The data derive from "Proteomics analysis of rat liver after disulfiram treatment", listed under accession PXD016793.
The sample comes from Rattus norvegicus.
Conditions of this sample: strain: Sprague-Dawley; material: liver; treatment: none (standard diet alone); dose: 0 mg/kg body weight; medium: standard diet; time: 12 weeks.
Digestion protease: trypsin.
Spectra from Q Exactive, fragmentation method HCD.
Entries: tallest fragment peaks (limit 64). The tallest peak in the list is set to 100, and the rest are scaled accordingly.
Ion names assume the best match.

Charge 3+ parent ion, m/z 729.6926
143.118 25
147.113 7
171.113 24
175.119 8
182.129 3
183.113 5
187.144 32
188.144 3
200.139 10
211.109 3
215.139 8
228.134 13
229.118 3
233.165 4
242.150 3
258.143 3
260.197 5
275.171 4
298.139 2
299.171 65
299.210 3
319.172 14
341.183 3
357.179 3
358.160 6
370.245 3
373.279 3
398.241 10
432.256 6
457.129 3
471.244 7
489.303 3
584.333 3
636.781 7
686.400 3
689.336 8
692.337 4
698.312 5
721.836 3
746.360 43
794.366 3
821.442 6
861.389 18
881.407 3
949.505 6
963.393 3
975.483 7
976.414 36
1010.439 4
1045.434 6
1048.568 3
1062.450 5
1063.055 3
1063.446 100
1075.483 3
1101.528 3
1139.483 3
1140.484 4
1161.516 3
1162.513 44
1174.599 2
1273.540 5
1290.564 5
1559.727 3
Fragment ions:
- y1, 147.113
- y6, 794.366
- y7, 881.407
- y8, 1010.439
- y9, 1139.483
- b2, 215.139
- b5++, 298.139
- b7, 821.442
- b8, 949.505
- b9, 1048.568
- y2-H2O, 258.143
- y9-CH4SO, 1075.483
- a2, 187.144
- y9 isotope, 1140.484
Candidate: TIQDHLLQVEESKDQM[+15.9949]EK (90%)
Modifications: oxidation on M16 | Chemical formula: C91H151N25O35S | Error: +1.6 ppm | Backbone bonds with an ion: 9 of 17 | From protein: Nucleoprotein TPR (Tpr, F1MA98) | Position in protein: 323-340 | Protein's organism: Rattus norvegicus | Order not shown by the fragments: T1-I2, Q3-H5, K13-E17